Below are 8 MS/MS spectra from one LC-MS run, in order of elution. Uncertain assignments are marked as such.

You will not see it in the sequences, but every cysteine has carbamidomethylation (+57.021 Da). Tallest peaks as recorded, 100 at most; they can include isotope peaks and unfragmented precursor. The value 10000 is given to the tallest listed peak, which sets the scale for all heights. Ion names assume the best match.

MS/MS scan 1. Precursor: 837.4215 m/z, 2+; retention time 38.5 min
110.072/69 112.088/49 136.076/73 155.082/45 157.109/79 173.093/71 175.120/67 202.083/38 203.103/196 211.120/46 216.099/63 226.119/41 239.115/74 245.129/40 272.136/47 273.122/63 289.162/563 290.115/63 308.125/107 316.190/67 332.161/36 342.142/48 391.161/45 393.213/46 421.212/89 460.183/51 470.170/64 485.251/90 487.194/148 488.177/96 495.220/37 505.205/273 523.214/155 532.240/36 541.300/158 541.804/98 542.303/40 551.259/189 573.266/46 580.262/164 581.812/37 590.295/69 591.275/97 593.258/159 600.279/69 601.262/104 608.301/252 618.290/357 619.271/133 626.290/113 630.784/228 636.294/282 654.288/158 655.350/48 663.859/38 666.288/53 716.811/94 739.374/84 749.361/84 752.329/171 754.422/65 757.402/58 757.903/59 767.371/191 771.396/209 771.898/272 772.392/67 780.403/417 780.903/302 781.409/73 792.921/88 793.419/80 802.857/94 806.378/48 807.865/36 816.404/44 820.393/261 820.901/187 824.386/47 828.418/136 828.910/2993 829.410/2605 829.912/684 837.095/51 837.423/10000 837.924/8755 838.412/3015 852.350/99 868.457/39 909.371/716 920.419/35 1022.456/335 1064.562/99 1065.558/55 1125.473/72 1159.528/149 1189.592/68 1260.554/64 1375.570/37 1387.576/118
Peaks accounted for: y5+ 593.258 | y6+ 749.361 | y7+ 806.378 | y8+ 920.419 | y11+ 1189.592 | b4+ 485.251 | b6+ 655.350 | b7+ 754.422 | b8+ 868.457 | b10++ 541.300 | b14++ 771.396 | y10-NH3++ 551.259 | b2-NH3+ 211.120 | b10-NH3+ 1064.562 | p-H2O++ 828.418 | p-NH3++ 828.910 | p++ 837.423 | internal PFS 332.161 | R-NH3 immonium 112.088 | b10++ isotope 541.804 | b10++ 2nd isotope 542.303 | b14++ isotope 771.898 | p-NH3++ isotope 829.410 | p-NH3++ 2nd isotope 829.912 | p++ isotope 837.924 | b10-NH3+ isotope 1065.558
Possible sequences:
#1 RAQEAVVNGRPFSEN (85%)
Chemical formula: C70H112N24O24
Calculated monoisotopic mass: 1672.8281 Da
Backbone bonds with an ion: 7 of 14
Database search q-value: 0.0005
From protein: F-ATPase gamma subunit (Mp_5g19870, A0AAF6BK76)
Species: Marchantia polymorpha

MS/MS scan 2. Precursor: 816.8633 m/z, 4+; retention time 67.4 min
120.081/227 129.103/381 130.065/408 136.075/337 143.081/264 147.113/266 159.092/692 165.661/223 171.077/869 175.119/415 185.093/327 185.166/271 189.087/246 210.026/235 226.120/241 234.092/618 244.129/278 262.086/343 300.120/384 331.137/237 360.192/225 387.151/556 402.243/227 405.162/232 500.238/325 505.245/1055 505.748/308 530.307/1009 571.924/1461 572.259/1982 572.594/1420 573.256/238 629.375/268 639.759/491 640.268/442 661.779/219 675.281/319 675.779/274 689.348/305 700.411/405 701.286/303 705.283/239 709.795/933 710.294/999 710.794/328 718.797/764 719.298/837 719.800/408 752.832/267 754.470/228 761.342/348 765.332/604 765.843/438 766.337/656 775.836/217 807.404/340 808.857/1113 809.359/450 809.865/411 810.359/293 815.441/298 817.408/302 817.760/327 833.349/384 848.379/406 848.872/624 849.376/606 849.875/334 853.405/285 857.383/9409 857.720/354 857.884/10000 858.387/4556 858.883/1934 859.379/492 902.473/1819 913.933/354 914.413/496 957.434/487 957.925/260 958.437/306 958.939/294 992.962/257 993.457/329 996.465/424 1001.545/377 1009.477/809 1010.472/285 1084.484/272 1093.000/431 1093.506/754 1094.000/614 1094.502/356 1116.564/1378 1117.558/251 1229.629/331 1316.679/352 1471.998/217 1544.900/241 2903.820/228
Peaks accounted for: y1+ 175.119 | y9+ 1009.477 | y9++ 505.245 | y14++ 765.332 | y15++ 808.857 | y16++ 857.383 | y16+++ 571.924 | y17++ 913.933 | y18++ 957.434 | y19++ 992.962 | b2+ 244.129 | b7+ 833.349 | b11++ 639.759 | b12++ 675.281 | b13++ 718.797 | y16-H2O++ 848.379 | y16-NH3++ 848.872 | b2-H2O+ 226.120 | b13-H2O++ 709.795 | b13-NH3++ 710.294 | b14-H2O++ 766.337 | internal PS 185.093 | F immonium 120.081 | Y immonium 136.075 | W immonium 159.092 | y9++ isotope 505.748 | y16+++ isotope 572.259 | y16+++ 2nd isotope 572.594 | b12++ isotope 675.779 | b13-NH3++ isotope 710.794 | b13++ isotope 719.298 | b13++ 2nd isotope 719.800 | y15++ isotope 809.359 | y15++ 2nd isotope 809.865 | y16-NH3++ isotope 849.376 | y16-NH3++ 2nd isotope 849.875 | y16++ isotope 857.884 | y16++ 2nd isotope 858.387 | y16++ 3rd isotope 858.883 | y19++ isotope 993.457 | y9+ isotope 1010.472
Possible sequences:
#1 DKYAHMSGWSDASIPSGNFSDGAGSRENYR at M+2 (90%)
Chemical formula: C138H200N42O49S
Calculated monoisotopic mass: 3261.4170 Da
Backbone bonds with an ion: 10 of 29
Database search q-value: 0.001

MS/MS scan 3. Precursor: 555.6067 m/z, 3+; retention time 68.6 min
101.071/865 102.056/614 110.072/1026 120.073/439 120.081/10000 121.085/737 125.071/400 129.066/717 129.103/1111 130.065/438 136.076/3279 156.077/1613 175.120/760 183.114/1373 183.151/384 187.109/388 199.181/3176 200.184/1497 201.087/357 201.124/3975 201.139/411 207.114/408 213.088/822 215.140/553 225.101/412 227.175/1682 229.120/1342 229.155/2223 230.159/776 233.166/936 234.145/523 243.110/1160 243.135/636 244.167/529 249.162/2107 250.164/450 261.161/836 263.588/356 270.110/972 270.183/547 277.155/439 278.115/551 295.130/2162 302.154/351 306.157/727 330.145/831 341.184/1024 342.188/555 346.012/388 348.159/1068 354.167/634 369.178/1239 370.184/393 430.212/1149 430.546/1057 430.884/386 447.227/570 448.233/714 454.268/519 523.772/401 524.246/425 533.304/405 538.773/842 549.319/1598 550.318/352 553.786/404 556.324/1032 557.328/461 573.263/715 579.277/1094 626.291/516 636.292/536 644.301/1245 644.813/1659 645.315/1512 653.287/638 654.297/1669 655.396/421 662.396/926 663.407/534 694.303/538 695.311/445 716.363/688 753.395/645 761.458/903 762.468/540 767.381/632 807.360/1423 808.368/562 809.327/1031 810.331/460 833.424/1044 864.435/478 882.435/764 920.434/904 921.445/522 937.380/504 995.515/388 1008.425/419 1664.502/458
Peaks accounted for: y1+ 175.120 | y3+ 448.233 | y4+ 579.277 | y5+ 694.303 | y6+ 809.327 | y8+ 937.380 | y9+ 1008.425 | b5+ 655.396 | b2-H2O++ 120.081 | Q immonium 101.071 | y5+ isotope 695.311 | y6+ isotope 810.331
Possible sequences:
#1 KQWIVAGADDMCIR at M+2 (80%)

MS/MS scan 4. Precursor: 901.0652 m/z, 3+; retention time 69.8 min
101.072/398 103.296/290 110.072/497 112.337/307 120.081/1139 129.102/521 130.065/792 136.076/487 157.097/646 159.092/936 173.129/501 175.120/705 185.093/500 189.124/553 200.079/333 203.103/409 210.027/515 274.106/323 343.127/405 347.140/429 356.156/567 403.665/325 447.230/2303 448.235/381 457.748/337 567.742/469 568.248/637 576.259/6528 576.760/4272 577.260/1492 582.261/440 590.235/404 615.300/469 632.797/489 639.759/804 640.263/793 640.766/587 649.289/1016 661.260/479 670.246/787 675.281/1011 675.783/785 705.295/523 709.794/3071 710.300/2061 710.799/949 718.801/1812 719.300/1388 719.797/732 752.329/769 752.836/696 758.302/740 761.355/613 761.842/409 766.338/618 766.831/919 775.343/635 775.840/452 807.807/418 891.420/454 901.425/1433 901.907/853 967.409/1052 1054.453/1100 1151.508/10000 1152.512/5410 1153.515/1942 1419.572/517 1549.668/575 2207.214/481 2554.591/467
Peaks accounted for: y1+ 175.120 | y5+ 447.230 | y7+ 649.289 | y10+ 967.409 | y11+ 1054.453 | y12+ 1151.508 | y12++ 576.259 | y13++ 632.797 | b5+ 615.300 | b10++ 582.261 | b11++ 639.759 | b12++ 675.281 | b13++ 718.801 | b14+ 1549.668 | b14++ 775.343 | y12-NH3++ 567.742 | b13-NH3+ 1419.572 | b13-H2O++ 709.794 | b14-H2O++ 766.338 | b14-NH3++ 766.831 | internal PS-CO 157.097 | internal PS 185.093 | internal SDA 274.106 | internal PSGN 356.156 | H immonium 110.072 | F immonium 120.081 | Y immonium 136.076 | W immonium 159.092 | y5+ isotope 448.235 | y12-NH3++ isotope 568.248 | y12++ isotope 576.760 | y12++ 2nd isotope 577.260 | b11++ isotope 640.263 | b11++ 2nd isotope 640.766 | b12++ isotope 675.783 | b13-H2O++ isotope 710.300 | b13-H2O++ 2nd isotope 710.799 | b13++ isotope 719.300 | b13++ 2nd isotope 719.797 | b14++ isotope 775.840 | y12+ isotope 1152.512 | y12+ 2nd isotope 1153.515
Possible sequences:
#1 DKYAHMSGWSDASIPSGNFSDGAGSR at M+1 (90%)
Chemical formula: C114H166N34O41S
Calculated monoisotopic mass: 2699.1670 Da
Backbone bonds with an ion: 11 of 25
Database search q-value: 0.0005

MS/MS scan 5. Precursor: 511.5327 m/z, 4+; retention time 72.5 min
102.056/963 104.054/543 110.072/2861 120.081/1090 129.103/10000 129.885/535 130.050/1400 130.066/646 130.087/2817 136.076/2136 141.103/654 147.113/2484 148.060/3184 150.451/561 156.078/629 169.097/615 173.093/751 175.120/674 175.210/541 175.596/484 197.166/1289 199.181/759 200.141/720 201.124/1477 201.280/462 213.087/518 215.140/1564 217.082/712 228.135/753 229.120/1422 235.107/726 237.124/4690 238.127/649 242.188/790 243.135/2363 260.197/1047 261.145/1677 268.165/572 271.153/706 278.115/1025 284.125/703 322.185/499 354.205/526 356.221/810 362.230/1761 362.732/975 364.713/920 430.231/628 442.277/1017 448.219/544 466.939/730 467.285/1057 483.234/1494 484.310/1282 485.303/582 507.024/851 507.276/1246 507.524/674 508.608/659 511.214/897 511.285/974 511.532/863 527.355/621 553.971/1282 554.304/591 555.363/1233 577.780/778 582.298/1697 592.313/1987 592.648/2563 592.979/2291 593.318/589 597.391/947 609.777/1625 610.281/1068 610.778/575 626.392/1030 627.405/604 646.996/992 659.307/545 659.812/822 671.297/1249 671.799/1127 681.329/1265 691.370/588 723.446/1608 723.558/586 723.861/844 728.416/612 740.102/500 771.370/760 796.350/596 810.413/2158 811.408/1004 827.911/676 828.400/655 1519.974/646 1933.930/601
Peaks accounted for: y1+ 147.113 | y2+ 260.197 | y6+ 728.416 | y6++ 364.713 | y7++ 430.231 | y10++ 609.777 | y11++ 659.307 | b2+ 242.188 | b4+ 484.310 | b5+ 597.391 | y1-H2O+ 129.103 | y1-NH3+ 130.087 | y5-CH4SO+ 527.355 | y10-CH4SO++ 577.780 | b3-NH3+ 354.205 | b4-NH3+ 467.285 | p-NH3++++ 507.024 | p++++ 511.285 | E immonium 102.056 | M immonium 104.054 | H immonium 110.072 | p-NH3++++ isotope 507.276 | p-NH3++++ 2nd isotope 507.524 | p++++ isotope 511.532 | y10++ isotope 610.281 | y10++ 2nd isotope 610.778 | y11++ isotope 659.812
Possible sequences:
#1 KLEIIKVDDEMHAM(+15.99)LIK at M+1 (98%)
Chemical formula: C90H156N22O27S2
Calculated monoisotopic mass: 2041.0952 Da
Backbone bonds with an ion: 9 of 16
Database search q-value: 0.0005

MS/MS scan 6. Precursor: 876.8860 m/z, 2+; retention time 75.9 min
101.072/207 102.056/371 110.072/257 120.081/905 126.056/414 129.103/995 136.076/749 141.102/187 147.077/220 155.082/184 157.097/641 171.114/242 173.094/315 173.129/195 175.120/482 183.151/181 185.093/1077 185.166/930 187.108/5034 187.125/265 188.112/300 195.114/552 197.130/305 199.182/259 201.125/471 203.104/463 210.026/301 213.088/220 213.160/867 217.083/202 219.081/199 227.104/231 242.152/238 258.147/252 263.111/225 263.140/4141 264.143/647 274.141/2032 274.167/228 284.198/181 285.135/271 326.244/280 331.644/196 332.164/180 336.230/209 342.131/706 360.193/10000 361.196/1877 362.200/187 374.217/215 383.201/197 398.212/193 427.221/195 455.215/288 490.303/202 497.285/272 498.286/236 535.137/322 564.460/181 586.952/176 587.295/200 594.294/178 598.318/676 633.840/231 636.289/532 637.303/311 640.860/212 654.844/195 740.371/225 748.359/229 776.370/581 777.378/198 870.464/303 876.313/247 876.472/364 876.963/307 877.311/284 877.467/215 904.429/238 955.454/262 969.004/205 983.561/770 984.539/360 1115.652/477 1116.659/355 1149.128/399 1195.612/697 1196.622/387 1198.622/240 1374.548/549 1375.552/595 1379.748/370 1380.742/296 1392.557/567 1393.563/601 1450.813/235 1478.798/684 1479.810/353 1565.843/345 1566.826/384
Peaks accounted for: y2+ 263.140 | y3+ 360.193 | b2+ 285.135 | b7+ 776.370 | b8+ 904.429 | b13+ 1393.563 | b13-H2O+ 1375.552 | Q immonium 101.072 | H immonium 110.072 | F immonium 120.081 | Y immonium 136.076 | y2+ isotope 264.143 | y3+ isotope 361.196 | y3+ 2nd isotope 362.200 | b7+ isotope 777.378
Possible sequences:
#1 HFGTGYLQDDN(+0.98)GSPPF (30%)

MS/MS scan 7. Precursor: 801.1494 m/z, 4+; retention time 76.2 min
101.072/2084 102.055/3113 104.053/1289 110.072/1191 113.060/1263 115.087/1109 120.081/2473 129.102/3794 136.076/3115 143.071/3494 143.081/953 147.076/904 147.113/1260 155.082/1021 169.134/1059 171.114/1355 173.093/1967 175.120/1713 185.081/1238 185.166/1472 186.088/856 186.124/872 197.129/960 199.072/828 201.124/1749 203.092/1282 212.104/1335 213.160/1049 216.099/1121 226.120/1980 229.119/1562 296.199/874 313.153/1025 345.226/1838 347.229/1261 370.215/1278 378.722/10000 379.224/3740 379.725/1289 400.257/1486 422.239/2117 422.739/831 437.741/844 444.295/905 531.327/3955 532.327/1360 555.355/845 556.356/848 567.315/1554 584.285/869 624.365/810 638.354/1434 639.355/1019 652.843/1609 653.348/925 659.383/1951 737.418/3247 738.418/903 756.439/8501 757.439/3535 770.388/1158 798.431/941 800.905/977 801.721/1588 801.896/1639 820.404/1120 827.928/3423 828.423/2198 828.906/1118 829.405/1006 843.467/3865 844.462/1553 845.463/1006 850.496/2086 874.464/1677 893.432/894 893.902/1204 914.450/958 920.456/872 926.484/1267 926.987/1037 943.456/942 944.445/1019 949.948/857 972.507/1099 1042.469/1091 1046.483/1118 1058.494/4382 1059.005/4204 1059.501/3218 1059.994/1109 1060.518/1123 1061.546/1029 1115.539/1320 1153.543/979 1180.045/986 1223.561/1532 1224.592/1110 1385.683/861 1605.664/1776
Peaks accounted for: y1+ 175.120 | y3+ 345.226 | y4+ 444.295 | y5+ 531.327 | y6+ 659.383 | y7+ 756.439 | y7++ 378.722 | y8+ 843.467 | y8++ 422.239 | y9+ 972.507 | b2+ 229.119 | b8+ 943.456 | b17++ 944.445 | b19++ 1058.494 | a2+ 201.124 | p++++ 800.905 | internal SPQ 313.153 | Q immonium 101.072 | E immonium 102.055 | M immonium 104.053 | y7++ isotope 379.224 | y7++ 2nd isotope 379.725 | y8++ isotope 422.739 | y5+ isotope 532.327 | y7+ isotope 757.439
Possible sequences:
#1 LDESRVENMDETSVKGPLDLESPQSVVAR at M+1 (98%)
Chemical formula: C133H222N38O51S
Calculated monoisotopic mass: 3199.5667 Da
Backbone bonds with an ion: 12 of 28
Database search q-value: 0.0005
From protein: Uncharacterized protein (AXG93_3256s1350, A0A176VIW0)
Species: Marchantia polymorpha

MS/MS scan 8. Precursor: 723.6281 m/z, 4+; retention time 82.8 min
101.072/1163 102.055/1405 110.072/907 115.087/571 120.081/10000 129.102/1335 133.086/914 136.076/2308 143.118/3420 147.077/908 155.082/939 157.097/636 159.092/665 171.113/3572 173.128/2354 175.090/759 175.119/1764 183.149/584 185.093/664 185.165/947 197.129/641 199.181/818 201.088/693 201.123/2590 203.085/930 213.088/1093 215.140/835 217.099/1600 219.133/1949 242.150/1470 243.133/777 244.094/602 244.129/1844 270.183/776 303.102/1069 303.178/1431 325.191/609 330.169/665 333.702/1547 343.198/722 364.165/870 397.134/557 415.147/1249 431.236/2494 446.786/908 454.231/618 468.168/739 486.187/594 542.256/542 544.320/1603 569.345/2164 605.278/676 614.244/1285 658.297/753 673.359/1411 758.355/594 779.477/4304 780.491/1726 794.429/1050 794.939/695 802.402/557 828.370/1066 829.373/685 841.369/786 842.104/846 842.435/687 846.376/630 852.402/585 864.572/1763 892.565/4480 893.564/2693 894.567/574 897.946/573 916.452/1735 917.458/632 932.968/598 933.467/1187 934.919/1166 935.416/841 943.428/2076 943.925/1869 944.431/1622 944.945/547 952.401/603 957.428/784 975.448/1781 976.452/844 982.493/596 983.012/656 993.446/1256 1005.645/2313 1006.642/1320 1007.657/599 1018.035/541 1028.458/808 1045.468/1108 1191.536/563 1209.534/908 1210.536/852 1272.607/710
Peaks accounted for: y1+ 175.119 | y2+ 303.178 | y3+ 431.236 | y4+ 544.320 | y5+ 673.359 | y6+ 802.402 | y7+ 916.452 | y11+ 1272.607 | y17++ 943.428 | b5+ 569.345 | b6++ 333.702 | b7+ 779.477 | b8+ 892.565 | b8++ 446.786 | b9+ 1005.645 | y8-NH3+ 1028.458 | y15-H2O++ 828.370 | y17-NH3++ 934.919 | b6-NH3++ 325.191 | internal PDSD 415.147 | internal PDSDA 486.187 | internal PDSDAQ 614.244 | Q immonium 101.072 | E immonium 102.055 | b8+ isotope 893.564 | b8+ 2nd isotope 894.567 | y7+ isotope 917.458 | y17-NH3++ isotope 935.416 | y17++ isotope 943.925 | y17++ 2nd isotope 944.431 | b9+ isotope 1006.642
Possible sequences:
#1 RLGIEPLILPDSDAQGGLENEEIQQR at M+1 (99%)
Chemical formula: C123H204N36O44
Calculated monoisotopic mass: 2889.4832 Da
Backbone bonds with an ion: 13 of 25
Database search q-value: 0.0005

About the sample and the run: Organism(s): Marchantia polymorpha. The digestion used trypsin. The instrument was Q Exactive, and the fragmentation method was HCD.